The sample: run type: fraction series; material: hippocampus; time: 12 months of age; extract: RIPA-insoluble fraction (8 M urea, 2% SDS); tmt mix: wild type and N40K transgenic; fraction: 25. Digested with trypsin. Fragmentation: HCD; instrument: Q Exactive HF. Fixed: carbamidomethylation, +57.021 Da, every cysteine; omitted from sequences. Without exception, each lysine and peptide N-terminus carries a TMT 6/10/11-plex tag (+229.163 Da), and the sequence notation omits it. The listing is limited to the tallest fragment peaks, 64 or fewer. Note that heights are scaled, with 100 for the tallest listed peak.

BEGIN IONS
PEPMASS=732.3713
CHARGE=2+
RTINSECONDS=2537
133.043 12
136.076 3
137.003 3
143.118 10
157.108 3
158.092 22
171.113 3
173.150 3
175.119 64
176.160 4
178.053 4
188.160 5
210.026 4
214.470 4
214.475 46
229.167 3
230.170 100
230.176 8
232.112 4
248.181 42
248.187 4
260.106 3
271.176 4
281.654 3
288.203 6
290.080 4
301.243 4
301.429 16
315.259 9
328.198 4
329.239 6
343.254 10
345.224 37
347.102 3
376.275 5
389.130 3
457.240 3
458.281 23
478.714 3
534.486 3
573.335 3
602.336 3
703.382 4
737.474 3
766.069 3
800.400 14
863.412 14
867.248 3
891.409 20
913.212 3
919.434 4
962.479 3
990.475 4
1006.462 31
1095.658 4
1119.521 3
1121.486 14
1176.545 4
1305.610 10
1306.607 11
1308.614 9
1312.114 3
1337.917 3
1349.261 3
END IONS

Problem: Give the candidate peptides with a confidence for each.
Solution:
1) LDSGECVEGLR (confidence 99%)

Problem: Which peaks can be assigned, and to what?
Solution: {"133.043": "imm(C(cam))", "157.108": "y1-H2O", "158.092": "y1-NH3", "175.119": "y1", "230.170": "intact tag", "271.176": "y2-NH3", "288.203": "y2", "315.259": "a1", "328.198": "y3-NH3", "343.254": "b1", "345.224": "y3", "347.102": "int. GEC", "389.130": "int. DSGE", "457.240": "y4-NH3", "458.281": "b2", "573.335": "y5", "602.336": "b4", "863.412": "a6", "891.409": "b6", "919.434": "y8", "962.479": "a7", "990.475": "b7", "1006.462": "y9", "1119.521": "b8", "1121.486": "y10", "1176.545": "b9"}